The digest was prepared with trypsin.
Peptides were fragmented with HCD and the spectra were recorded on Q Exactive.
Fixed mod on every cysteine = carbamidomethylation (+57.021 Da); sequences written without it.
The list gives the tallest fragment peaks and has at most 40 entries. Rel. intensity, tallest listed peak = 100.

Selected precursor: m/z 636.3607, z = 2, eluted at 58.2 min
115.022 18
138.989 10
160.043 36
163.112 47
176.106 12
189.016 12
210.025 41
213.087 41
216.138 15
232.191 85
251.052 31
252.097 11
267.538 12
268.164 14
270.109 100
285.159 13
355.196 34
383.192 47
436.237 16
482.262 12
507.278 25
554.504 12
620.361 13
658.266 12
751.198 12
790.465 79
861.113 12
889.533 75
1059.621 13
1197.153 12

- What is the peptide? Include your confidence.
  DPGLVGLLASTTK (confidence 90%)

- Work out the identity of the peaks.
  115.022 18 none
138.989 10 none
160.043 36 none
163.112 47 none
176.106 12 none
189.016 12 none
210.025 41 none
213.087 41 b2
216.138 15 none
232.191 85 none
251.052 31 none
252.097 11 b3-H2O
267.538 12 none
268.164 14 internal-PGL
270.109 100 b3
285.159 13 none
355.196 34 a4
383.192 47 b4
436.237 16 y4
482.262 12 b5
507.278 25 y5
554.504 12 none
620.361 13 y6
658.266 12 none
751.198 12 none
790.465 79 y8
861.113 12 none
889.533 75 y9
1059.621 13 none
1197.153 12 none

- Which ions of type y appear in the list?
  y4, y5, y6, y8 and y9.